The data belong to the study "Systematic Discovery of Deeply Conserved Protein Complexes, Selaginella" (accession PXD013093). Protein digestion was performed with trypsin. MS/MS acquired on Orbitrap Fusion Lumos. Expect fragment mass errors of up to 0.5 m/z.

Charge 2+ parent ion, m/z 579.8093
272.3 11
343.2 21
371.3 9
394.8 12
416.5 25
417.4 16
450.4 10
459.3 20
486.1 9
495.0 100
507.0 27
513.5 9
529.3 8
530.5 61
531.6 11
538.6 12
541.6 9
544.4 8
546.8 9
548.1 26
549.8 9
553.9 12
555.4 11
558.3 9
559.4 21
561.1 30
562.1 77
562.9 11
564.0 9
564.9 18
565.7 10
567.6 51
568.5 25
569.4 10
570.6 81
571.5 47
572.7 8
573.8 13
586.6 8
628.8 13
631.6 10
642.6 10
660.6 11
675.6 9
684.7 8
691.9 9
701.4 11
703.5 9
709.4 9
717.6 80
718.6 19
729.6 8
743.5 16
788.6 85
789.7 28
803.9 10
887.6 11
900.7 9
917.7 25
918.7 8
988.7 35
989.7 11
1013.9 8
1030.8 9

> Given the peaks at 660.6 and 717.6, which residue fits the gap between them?
A difference of 57.0 is observed; it matches glycine (G), residue mass 57.0.

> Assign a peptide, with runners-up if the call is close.
#1 VAAEAGEDLRK	99%

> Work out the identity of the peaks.
495.0 -> y9++, 788.6 -> y7, 570.6 -> prec-H2O++, 717.6 -> y6, 530.5 -> y10++, 988.7 -> y9, 789.7 -> y7 isotope, 416.5 -> y3, 917.7 -> y8, 718.6 -> y6 isotope, 743.5 -> b8, 660.6 -> y5, 989.7 -> y9 isotope, 513.5 -> y4-H2O, 371.3 -> b4, 918.7 -> y8 isotope

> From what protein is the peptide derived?
Mce/MlaD domain-containing protein (SELMODRAFT_408827, D8RA32), residues 316 to 326; it is shared, with other genes numbering 1.